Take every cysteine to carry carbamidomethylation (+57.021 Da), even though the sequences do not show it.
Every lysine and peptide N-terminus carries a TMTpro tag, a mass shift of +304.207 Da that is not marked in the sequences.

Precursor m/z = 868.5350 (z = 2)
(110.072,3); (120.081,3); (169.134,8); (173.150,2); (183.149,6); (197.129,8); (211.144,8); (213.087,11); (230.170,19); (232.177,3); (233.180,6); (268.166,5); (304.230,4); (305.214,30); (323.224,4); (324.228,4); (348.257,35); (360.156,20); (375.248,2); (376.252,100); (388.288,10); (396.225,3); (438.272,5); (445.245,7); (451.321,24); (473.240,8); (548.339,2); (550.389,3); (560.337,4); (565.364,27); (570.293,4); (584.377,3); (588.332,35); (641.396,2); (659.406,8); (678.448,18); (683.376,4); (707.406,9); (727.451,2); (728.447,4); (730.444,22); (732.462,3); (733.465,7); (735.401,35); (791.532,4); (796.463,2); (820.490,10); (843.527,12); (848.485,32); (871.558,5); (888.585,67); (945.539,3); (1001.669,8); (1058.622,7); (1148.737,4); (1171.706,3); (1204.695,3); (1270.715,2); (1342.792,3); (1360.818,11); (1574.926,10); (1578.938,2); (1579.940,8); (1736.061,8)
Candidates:
- APDFLPLLNK (99%)
Mods: only the fixed ones | Molecular formula: C70[13C]14H136N14[15N]4O20 | Theoretical neutral mass: 1735.0529 Da | Intensity explained: 75% | Cleavages seen: 8 of 9 | Source protein: Protein XRP2 (RP2, O75695) | Precursor neutral mass: 1735.055 Da
Fragment matches:
451.321,y1
565.364,y2
678.448,y3
791.532,y4
888.585,y5
1001.669,y6
1148.737,y7
1360.818,y9
376.252,b1
588.332,b3
735.401,b4
848.485,b5
945.539,b6
1058.622,b7
1171.706,b8
548.339,y2-NH3
871.558,y5-NH3
348.257,a1
560.337,a3
707.406,a4
820.490,a5
1736.061,parent
183.149,internal LP-CO
211.144,internal LP
213.087,internal PD
324.228,internal LPL
360.156,internal PDF
438.272,internal PLLN
473.240,internal PDFL
570.293,internal PDFLP
683.376,internal PDFLPL
120.081,imm. F
305.214,intact tag

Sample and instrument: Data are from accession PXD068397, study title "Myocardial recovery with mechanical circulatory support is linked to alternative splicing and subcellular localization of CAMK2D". The origin of the sample is Homo sapiens. Digestion was done with trypsin. Measured on Q Exactive HF-X. Fragment m/z values are singly charged equivalents where a charge could be assigned, and as recorded otherwise.